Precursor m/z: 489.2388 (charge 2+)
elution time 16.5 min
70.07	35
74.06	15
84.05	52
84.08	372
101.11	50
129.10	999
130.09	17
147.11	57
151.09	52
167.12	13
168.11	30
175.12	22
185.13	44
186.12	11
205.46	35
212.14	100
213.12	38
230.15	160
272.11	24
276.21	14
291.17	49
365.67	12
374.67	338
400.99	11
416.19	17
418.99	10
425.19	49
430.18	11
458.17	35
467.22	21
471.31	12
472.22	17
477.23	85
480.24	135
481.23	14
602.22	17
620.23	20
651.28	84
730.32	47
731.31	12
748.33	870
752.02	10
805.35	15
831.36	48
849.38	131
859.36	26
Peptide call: KTPC[Propionamide]GEGSK
ID confidence: 0.90
Molecular formula: C39H68N12O15S
Calculated monoisotopic mass: 976.4648 Da
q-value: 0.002
Taxon: Homo sapiens
Residues whose order the peaks leave open: G5-E6, G7-S8
Peak identities:
immonium P 70.07
immonium T 74.06
immonium E-H2O 84.05
immonium K-NH3 84.08
a1 101.11
y1-H2O 129.10
y1-NH3 130.09
y1 147.11
b2-H2O 212.14
b2-NH3 213.12
b2 230.15
int(PC[Propionamide]) 272.11
y3 291.17
y7-H2O^2+ 365.67
y7^2+ 374.67
b8^2+ 416.19
y8^2+ 425.19
int(PC[Propionamide]GE) 458.17
y5 477.23
p-H2O^2+ 480.24
int(PC[Propionamide]GEGS) 602.22
y6 651.28
y7-H2O 730.32
y7-NH3 731.31
y7 748.33
b8 831.36
y8 849.38

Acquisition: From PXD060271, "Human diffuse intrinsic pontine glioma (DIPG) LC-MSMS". This sample is of Homo sapiens origin. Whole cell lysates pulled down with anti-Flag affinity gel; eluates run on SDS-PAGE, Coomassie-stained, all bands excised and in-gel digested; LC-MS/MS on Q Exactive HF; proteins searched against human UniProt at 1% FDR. Experimental condition: material: cells; extract: anti-Flag immunoprecipitation. Digestion of the proteins employed trypsin. Fragmentation: HCD; instrument: Q Exactive HF.